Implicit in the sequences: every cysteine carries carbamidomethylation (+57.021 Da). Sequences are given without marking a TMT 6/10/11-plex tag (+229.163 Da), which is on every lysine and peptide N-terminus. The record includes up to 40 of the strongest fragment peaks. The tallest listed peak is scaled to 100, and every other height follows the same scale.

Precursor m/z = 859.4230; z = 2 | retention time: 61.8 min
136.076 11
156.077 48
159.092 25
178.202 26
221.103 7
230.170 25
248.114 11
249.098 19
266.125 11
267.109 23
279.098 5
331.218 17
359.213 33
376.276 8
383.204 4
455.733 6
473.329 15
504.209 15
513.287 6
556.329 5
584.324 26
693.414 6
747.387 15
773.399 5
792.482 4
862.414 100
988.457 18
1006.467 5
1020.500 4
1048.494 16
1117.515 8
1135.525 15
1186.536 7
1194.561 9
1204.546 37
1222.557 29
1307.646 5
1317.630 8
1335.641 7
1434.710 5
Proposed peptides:
- EPGAYDWSSIVQH | 99%
Mass error: +0.2 ppm | Intensity explained: 79% | Backbone bonds with an ion: 11 of 12 | From protein: Indolethylamine N-methyltransferase (Inmt, P40936) | Protein positions: 102-114 | Specificity: one end was not made by the enzyme | Residues the ladder does not order: P2-G3
Ion assignments: 136.076 [imm(Y)], 156.077 [y1], 159.092 [imm(W)], 230.170 [cleaved tag], 266.125 [y2-H2O], 267.109 [y2-NH3], 279.098 [int YD], 331.218 [a1], 359.213 [b1], 383.204 [y3], 504.209 [int PGAYD], 513.287 [b3], 556.329 [a4], 584.324 [b4], 747.387 [b5], 862.414 [b6], 1020.500 [a7], 1048.494 [b7], 1117.515 [b8-H2O], 1135.525 [b8], 1194.561 [a9], 1204.546 [b9-H2O], 1222.557 [b9], 1307.646 [a10], 1317.630 [b10-H2O], 1335.641 [b10], 1434.710 [b11]

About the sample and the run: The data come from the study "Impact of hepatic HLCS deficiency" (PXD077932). Organism: Mus musculus. Conditions of this sample: run type: fraction series; material: liver; genotype: Hlcs floxed; time: 24 h fasted; tmt mix: eGFP-injected control and iCre-injected Hlcs liver knockout; fraction: 15. Protease: trypsin. For these measurements the instrument was Orbitrap Fusion Lumos and fragmentation was done by HCD.